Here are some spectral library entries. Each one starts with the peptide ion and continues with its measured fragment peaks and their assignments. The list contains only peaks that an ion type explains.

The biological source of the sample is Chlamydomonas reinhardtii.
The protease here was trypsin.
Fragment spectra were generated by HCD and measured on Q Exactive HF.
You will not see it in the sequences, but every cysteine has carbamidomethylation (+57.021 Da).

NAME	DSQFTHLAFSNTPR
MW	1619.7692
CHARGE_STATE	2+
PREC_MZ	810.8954
ProductMz | Height | annotation
120.081 | 72.18 | immonium F
158.093 | 19.80 | y1-NH3
175.119 | 76.49 | y1
185.055 | 20.74 | b2-H2O
255.146 | 23.07 | y2-NH3
272.172 | 46.42 | y2
313.114 | 28.88 | b3-H2O
331.125 | 26.47 | b3
574.299 | 23.94 | y5
721.365 | 31.01 | y6
792.397 | 79.34 | y7
905.477 | 100.00 | y8
1042.545 | 21.87 | y9
Certainty: 99%

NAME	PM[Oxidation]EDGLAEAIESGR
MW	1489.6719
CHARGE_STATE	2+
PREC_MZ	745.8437
ProductMz | Height | annotation
112.087 | 26.84 | immonium R-NH3
157.107 | 12.76 | y1-H2O
158.092 | 33.26 | y1-NH3
175.119 | 100.00 | y1
181.097 | 31.26 | b2-CH4SO
242.150 | 62.10 | int GLA
245.094 | 38.29 | b2
319.171 | 18.58 | y3
632.330 | 18.47 | y6
761.379 | 20.24 | y7
832.411 | 40.67 | y8
1002.502 | 35.25 | y10
1117.546 | 15.06 | y11
1246.584 | 17.87 | y12
1247.581 | 19.24 | y12 isotope
Certainty: 99%